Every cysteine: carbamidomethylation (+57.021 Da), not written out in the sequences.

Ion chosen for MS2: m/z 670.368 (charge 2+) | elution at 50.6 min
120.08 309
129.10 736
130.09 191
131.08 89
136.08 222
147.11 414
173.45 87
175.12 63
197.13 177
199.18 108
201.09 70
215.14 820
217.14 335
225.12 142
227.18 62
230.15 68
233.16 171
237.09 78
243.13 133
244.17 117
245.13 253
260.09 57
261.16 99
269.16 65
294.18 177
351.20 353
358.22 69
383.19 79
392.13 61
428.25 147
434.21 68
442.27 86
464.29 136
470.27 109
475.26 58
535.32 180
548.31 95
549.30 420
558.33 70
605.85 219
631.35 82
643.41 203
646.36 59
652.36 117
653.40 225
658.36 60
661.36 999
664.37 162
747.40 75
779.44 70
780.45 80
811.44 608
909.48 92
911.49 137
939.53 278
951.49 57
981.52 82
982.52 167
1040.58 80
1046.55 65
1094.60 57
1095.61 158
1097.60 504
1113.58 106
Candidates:
#1 EIGTKFEALGFK (confident, 99%)
Mods: none
Chemical formula: C63H98N14O18
Calculated monoisotopic mass: 1338.7184 Da
Share of listed intensity explained: 63%
Bonds covered: 11 of 11
Species: Sulfurospirillum multivorans
Marked peaks: precursor-H2O++ (661.36), a2+ (215.14), y1-H2O+ (129.10), y7+ (811.44), y10+ (1097.60), y10++ (549.30), y1+ (147.11), y3+ (351.20), imm(F) (120.08), y8+ (939.53), y11++ (605.85), y1-NH3+ (130.09), y5+ (535.32), y2+ (294.18), y6+ (664.37), b2-H2O+ (225.12), y4+ (464.29), b2+ (243.13), y8++ (470.27), y9+ (1040.58), b4-H2O+ (383.19), int EA (201.09), int TK (230.15), b10+ (1046.55), b6-H2O+ (658.36), y6-H2O+ (646.36)

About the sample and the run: Species in the dataset: Sulfurospirillum multivorans and Sulfurospirillum cavolei NBRC 109482. Recorded for this sample: material: cells; extract: crude extract, short SDS gel cleanup. Protein digestion was performed with trypsin. Instrument: Orbitrap Fusion (fragmentation by HCD).